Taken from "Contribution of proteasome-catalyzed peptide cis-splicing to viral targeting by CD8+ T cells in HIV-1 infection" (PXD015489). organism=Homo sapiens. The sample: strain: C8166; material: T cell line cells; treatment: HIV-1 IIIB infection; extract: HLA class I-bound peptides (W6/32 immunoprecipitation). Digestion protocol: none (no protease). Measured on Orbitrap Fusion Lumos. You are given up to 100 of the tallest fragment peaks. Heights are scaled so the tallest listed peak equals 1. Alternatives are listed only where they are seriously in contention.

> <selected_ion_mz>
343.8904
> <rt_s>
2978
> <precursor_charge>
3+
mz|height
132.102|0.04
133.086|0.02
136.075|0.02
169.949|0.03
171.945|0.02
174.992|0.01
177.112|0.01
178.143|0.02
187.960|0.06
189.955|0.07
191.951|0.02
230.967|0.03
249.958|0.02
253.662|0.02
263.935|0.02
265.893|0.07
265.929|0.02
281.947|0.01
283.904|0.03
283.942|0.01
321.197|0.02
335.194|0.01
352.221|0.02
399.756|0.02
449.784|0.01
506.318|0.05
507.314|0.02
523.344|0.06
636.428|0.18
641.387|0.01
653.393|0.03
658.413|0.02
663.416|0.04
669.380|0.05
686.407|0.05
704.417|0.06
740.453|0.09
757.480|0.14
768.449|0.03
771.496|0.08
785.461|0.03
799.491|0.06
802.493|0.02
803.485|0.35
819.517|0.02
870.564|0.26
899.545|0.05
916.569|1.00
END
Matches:
1. LPRLRYVL - 0.99
Modified residues: none
Molecular formula: C49H84N14O10
Calculated monoisotopic mass: 1028.6495 Da
Error: -0.1 ppm
Cleavages seen: 6 of 7
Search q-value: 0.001
Protein: RNA polymerase II-associated protein 1 (RPAP1, Q9BWH6)
Residues: 545-552
Taxon: Homo sapiens
Measured neutral mass: 1028.649 Da
Stretches of unproven order: L4-R5
Labelled peaks:
| m/z | ion |
|---|---|
| 132.102 | y1 |
| 136.075 | immonium Y |
| 449.784 | b7^2+ |
| 523.344 | internal-PRLR |
| 636.428 | b5 |
| 663.416 | y5 |
| 686.407 | internal-PRLRY |
| 771.496 | a6 |
| 799.491 | b6 |
| 802.493 | y6-NH3 |
| 819.517 | y6 |
| 899.545 | y7-NH3 |
| 916.569 | y7 |